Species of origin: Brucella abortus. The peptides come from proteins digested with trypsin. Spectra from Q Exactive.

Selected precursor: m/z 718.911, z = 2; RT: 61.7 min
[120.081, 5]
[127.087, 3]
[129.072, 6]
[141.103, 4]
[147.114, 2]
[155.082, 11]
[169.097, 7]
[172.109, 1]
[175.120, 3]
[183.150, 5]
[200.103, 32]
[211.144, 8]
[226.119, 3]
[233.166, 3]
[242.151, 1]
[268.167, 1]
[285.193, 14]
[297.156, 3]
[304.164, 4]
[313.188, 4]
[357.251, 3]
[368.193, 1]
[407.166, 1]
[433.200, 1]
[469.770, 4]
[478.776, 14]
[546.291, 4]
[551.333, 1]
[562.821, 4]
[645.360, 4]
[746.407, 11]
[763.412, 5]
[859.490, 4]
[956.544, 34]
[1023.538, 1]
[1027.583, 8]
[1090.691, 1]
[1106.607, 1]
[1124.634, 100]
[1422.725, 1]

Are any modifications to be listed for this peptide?
No.

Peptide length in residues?
A total of 14 residues.

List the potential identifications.
AGALPAPLTVIEER
Chance of being right: 99%

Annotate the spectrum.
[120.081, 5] [?]
[127.087, 3] [?]
[129.072, 6] [?]
[141.103, 4] [int PA-28]
[147.114, 2] [?]
[155.082, 11] [?]
[169.097, 7] [int PA]
[172.109, 1] [a3]
[175.120, 3] [y1]
[183.150, 5] [int LP-28]
[200.103, 32] [b3]
[211.144, 8] [int LP]
[226.119, 3] [?]
[233.166, 3] [?]
[242.151, 1] [int GAL]
[268.167, 1] [?]
[285.193, 14] [a4]
[297.156, 3] [?]
[304.164, 4] [y2]
[313.188, 4] [b4]
[357.251, 3] [?]
[368.193, 1] [?]
[407.166, 1] [?]
[433.200, 1] [?]
[469.770, 4] [y8-18^2+]
[478.776, 14] [y8^2+]
[546.291, 4] [y4]
[551.333, 1] [?]
[562.821, 4] [y10^2+]
[645.360, 4] [y5]
[746.407, 11] [y6]
[763.412, 5] [?]
[859.490, 4] [y7]
[956.544, 34] [y8]
[1023.538, 1] [?]
[1027.583, 8] [y9]
[1090.691, 1] [?]
[1106.607, 1] [?]
[1124.634, 100] [y10]
[1422.725, 1] [?]

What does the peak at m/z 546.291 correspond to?
The peak at m/z 546.291 comes from y4, that is, the last 4 residues (IEER), charge 1+.